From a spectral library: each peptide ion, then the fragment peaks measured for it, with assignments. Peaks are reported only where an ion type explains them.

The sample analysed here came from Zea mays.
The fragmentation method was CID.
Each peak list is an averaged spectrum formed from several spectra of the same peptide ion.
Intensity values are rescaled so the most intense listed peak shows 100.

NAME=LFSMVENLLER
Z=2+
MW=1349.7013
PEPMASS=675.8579
peak;peak_mz;RA;Annotation
1;233.161;15;a(2)
2;243.131;4;internal LE
3;261.155;17;b(2)
4;304.159;10;y(2)
5;330.173;21;b(3)-H2O
6;348.185;13;b(3)
7;417.245;7;y(3)
8;479.222;5;b(4)
9;530.323;11;y(4)
10;578.297;6;b(5)
11;610.307;6;y(10)-H2O 2+
12;644.366;18;y(5)
13;773.406;95;y(6)
14;872.468;70;y(7)
15;986.500;5;y(8)-NH3
16;1003.514;19;y(8)
17;1004.506;19;y(8) isotope
18;1073.518;8;y(9)-NH3
19;1090.540;100;y(9)
20;1237.624;14;y(10)
21;1238.610;7;y(10) isotope
Confidence: high, 99%

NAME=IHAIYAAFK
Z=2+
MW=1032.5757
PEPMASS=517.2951
peak;peak_mz;RA;Annotation
1;251.146;18;b(2)
2;294.176;16;y(2)
3;306.140;5;internal YAA
4;322.181;18;b(3)
5;365.211;10;y(3)
6;435.261;8;b(4)
7;436.248;12;y(4)
8;460.746;60;y(8) 2+
9;485.243;8;internal HAIY
10;598.325;8;b(5)
11;599.311;36;y(5)
12;669.361;22;b(6)
13;712.393;41;y(6)
14;740.396;15;b(7)
15;783.429;100;y(7)
16;920.484;15;y(8)
Confidence: high, 99%